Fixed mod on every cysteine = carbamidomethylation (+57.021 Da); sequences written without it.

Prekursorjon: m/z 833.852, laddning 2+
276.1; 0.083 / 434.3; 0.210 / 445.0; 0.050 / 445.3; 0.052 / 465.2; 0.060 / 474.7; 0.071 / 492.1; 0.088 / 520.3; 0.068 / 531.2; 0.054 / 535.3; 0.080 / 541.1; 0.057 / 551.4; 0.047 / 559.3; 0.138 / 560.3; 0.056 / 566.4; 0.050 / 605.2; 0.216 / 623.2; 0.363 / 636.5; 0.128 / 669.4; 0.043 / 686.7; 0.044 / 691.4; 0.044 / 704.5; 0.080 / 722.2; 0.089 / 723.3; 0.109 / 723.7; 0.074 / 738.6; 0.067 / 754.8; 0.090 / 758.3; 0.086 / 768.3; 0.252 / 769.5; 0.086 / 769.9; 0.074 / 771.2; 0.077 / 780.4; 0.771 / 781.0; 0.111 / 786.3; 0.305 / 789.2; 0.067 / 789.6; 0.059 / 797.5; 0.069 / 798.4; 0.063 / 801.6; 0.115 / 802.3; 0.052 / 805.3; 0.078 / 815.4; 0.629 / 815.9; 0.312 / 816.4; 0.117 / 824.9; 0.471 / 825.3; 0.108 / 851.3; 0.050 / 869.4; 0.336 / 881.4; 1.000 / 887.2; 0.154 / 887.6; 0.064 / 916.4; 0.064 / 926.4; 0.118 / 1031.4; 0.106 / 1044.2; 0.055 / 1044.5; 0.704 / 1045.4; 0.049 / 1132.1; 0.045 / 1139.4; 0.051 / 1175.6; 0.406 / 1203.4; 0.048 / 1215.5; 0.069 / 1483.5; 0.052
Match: GTDM[+15.9949]AMYTGSTTGTTR
ID confidence: very strong, 98%
Chemical formula: C65H107N19O28S2 | Monoisotopic mass: 1665.6974 Da | Share of listed intensity explained: 66% | Bonds covered: 11 of 15 | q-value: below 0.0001 | Taxon: Prymnesium parvum | Measured neutral mass: 1665.689 Da | Stretches of unproven order: D3-A5, G13-T14, T15-R16
Matched peaks:
| m/z | ion |
|---|---|
| 276.1 | y2 +TR |
| 434.3 | y4 +GT |
| 535.3 | y5 +T |
| 636.5 | y6 +T |
| 723.3 | y7 +S |
| 780.4 | y8 +G |
| 881.4 | y9 +T |
| 1044.5 | y10 +Y |
| 1175.6 | y11 +M |
| 754.8 | y14++ +DM[+15.9949]A |
| 805.3 | y15++ +T |
| 492.1 | b5 |
| 623.2 | b6 +M |
| 786.3 | b7 +Y |
| 887.2 | b8 +T |
| 1031.4 | b10 +GS |
| 605.2 | b6-H2O |
| 768.3 | b7-H2O |
| 869.4 | b8-H2O |
| 926.4 | b9-H2O |
| 1215.5 | b12-H2O |
| 758.3 | a7 |
| 916.4 | a9 |
| 824.9 | p-H2O++ |
| 769.5 | b7-H2O 13C |
| 1045.4 | y10 13C |

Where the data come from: Sample: Prymnesium parvum. Bottom-up label-free proteomics of the haptophyte alga Prymnesium parvum strain 12B1, aimed at finding tryptic peptides that confirm expression of the putative giant PKZILLA polyketide synthase proteins. One cell pellet was digested and injected three times as technical replicates. Conditions of this sample: strain: 12B1; material: lyophilized cell pellet; extract: tryptic peptides (urea/SDS lysate). The protease here was trypsin. Acquisition: CID on Orbitrap Fusion. MS2 resolution: low (0.5 m/z tolerance).